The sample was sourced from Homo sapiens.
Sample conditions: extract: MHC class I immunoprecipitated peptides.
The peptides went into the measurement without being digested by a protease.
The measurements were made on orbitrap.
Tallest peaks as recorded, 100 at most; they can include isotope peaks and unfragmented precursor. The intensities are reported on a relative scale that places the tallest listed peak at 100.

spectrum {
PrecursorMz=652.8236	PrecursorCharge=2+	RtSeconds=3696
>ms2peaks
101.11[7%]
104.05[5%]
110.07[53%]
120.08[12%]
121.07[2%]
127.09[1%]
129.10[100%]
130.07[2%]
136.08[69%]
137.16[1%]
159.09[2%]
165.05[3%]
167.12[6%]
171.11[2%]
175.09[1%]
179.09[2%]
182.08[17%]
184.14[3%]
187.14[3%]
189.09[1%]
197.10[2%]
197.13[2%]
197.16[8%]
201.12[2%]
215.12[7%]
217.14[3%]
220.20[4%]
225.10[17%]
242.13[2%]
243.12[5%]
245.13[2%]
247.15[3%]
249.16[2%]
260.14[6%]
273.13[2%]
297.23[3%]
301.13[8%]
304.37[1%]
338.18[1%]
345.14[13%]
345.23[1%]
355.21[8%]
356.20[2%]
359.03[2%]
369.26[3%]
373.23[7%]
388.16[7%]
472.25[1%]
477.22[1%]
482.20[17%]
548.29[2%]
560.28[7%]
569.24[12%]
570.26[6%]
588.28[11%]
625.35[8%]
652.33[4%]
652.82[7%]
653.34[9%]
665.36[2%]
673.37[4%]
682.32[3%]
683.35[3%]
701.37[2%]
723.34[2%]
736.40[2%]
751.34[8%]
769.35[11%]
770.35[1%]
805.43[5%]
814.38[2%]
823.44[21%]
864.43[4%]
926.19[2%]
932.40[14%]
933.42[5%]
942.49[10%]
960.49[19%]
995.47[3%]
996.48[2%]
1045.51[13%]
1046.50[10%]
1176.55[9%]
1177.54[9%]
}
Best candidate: KMIYSISHYY, very high
Chemical formula: C62H89N13O16S
Calculated monoisotopic mass: 1303.6271 Da
Precursor error: +4.3 ppm
Bonds covered: 9 of 9
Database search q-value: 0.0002
Protein match: Dynein axonemal heavy chain 5 (DNAH5, Q8TE73)
Location: 378-387
Organism: Homo sapiens
Measured neutral mass: 1303.633 Da
Fragment matches: a1 at 101.11; immonium M at 104.05; immonium H at 110.07; immonium Y at 136.08; y1 at 182.08; SH-CO internal at 197.10; SI internal at 201.12; MI-CO internal at 217.14; SH internal at 225.10; b2-H2O at 242.13; b2-NH3 at 243.12; MI internal at 245.13; b2 at 260.14; HY-CO internal at 273.13; HY internal at 301.13; ISH internal at 338.18; y2 at 345.14; a3 at 345.23; b3-H2O at 355.21; b3-NH3 at 356.20; b3 at 373.23; SHY internal at 388.16; b8-NH3 2+ at 472.25; y3 at 482.20; y4 at 569.24; y5 at 682.32; b6 at 736.40; y6-H2O at 751.34; y6 at 769.35; y6 M+1 at 770.35; b7-H2O at 805.43; b7 at 823.44; b8-H2O at 942.49; b8 at 960.49; y8 at 1045.51; y9 at 1176.55